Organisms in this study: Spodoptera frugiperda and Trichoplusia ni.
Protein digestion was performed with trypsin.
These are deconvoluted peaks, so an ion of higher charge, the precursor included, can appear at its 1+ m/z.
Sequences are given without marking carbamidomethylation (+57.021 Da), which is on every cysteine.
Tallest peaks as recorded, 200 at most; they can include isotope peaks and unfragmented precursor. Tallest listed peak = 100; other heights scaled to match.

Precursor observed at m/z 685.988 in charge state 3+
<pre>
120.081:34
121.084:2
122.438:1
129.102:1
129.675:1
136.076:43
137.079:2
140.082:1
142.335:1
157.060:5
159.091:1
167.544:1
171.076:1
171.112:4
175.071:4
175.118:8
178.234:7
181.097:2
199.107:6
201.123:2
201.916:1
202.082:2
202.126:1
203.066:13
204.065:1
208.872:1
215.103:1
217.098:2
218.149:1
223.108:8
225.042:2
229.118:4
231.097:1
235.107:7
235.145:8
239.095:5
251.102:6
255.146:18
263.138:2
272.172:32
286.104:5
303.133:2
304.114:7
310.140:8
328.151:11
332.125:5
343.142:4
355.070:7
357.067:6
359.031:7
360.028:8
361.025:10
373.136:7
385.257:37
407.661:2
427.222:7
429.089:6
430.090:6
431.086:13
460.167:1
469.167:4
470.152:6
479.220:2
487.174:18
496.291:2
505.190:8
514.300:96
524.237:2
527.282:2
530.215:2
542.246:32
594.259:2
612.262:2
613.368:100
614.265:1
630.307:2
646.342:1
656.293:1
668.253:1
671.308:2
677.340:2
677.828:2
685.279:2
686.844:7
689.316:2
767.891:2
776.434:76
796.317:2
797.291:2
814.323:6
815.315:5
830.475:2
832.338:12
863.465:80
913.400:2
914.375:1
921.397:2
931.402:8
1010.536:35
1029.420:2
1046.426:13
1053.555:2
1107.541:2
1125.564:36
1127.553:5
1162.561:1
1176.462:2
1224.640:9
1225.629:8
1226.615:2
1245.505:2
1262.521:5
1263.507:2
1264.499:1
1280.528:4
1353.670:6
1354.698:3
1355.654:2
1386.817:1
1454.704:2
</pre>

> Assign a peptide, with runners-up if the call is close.
- SDTSNPTEVDFSYVEIPR, probability 0.99

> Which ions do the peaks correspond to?
imm F	120.081
imm F iso1	121.084
imm Y	136.076
imm Y iso1	137.079
int PT-CO	171.112
a2	175.071
y1	175.118
int PT-H2O	181.097
int PT	199.107
int EV-CO	201.123
int SN	202.082
b2	203.066
int VD	215.103
int FS-H2O	217.098
int SY-CO	223.108
int EV	229.118
int TE	231.097
int FS	235.107
int YV-CO	235.145
int SY	251.102
y2-NH3	255.146
int YV	263.138
y2	272.172
b3-H2O	286.104
int TSN	303.133
b3	304.114
int PTE-H2O	310.140
int PTE	328.151
b4-H2O	373.136
y3	385.257
int PTEV	427.222
b5-H2O	487.174
y4-H2O	496.291
b5	505.190
y4	514.300
int PTEVD	542.246
y5	613.368
y11²⁺	677.340
int PTEVDF	689.316
y6	776.434
b8-H2O	814.323
b8-NH3	815.315
b8	832.338
y7	863.465
b9-H2O	913.400
b9-NH3	914.375
b9	931.402
y8	1010.536
b10	1046.426
y9-H2O	1107.541
y9	1125.564
b11-NH3	1176.462
y10	1224.640
b12-H2O	1262.521
b12-NH3	1263.507
b12	1280.528
y11	1353.670
y12	1454.704

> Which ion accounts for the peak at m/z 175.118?
That peak, m/z 175.118, is y1: the last residue (R), charge 1+.

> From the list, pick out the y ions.
y1, y2, y3, y4, y5, y6, y7, y8, y9, y10, y11 and y12.